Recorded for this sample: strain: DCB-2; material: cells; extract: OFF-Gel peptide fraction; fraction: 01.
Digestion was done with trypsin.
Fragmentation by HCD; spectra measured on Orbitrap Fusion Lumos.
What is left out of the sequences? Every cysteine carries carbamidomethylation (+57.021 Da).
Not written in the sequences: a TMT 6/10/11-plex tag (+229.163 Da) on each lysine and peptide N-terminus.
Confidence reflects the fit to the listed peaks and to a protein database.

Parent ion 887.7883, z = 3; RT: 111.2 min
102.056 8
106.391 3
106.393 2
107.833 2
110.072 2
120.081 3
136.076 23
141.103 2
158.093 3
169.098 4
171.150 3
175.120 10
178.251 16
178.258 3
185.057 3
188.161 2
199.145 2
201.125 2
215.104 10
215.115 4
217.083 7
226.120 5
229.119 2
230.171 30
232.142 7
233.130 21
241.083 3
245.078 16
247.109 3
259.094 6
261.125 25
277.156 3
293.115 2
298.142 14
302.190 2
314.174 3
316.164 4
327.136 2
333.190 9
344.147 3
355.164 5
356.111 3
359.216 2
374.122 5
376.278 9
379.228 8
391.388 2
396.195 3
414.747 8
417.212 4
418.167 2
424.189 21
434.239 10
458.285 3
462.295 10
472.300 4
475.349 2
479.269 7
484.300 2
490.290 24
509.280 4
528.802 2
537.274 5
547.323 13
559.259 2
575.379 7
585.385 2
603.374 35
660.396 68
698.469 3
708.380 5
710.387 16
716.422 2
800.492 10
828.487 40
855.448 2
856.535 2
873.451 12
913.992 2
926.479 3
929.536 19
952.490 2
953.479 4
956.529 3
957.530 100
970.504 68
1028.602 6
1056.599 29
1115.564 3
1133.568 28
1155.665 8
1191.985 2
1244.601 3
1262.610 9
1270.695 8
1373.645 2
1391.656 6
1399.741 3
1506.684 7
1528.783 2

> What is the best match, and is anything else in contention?
PYLGPAEVVDEEYPYYLTTGR (99%)

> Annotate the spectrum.
Imm-E	102.056
Imm-Y	136.076
int. PA-CO	141.103
y1-NH3	158.093
int. PA	169.098
int. VV-CO	171.150
y1	175.120
int. VV	199.145
int. EV-CO	201.125
int. VD	215.104
y2-NH3	215.115
int. DE-CO	217.083
int. GPA	226.120
int. EV	229.119
cleaved tag	230.171
y2	232.142
int. YP-CO	233.130
int. EE-H2O	241.083
int. DE	245.078
int. EE	259.094
int. YP	261.125
int. YL	277.156
int. EY	293.115
int. PAE	298.142
int. VVD	314.174
y3-NH3	316.164
int. YY	327.136
y3	333.190
int. VDE	344.147
int. GPAE	355.164
int. DEE-H2O	356.111
int. DEE	374.122
y4-NH3	417.212
int. YPY	424.189
y4	434.239
a2	462.295
b2	490.290
int. PYYL	537.274
y5	547.323
a3	575.379
b3	603.374
b4	660.396
y6	710.387
a6	800.492
b6	828.487
y7-H2O	855.448
y7	873.451
a7	929.536
y8-H2O	952.490
y8-NH3	953.479
b7	957.530
y8	970.504
a8	1028.602
b8	1056.599
y9-H2O	1115.564
y9	1133.568
b9	1155.665
y10-H2O	1244.601
y10	1262.610
b10	1270.695
y11-H2O	1373.645
y11	1391.656
b11	1399.741
y12	1506.684
b12	1528.783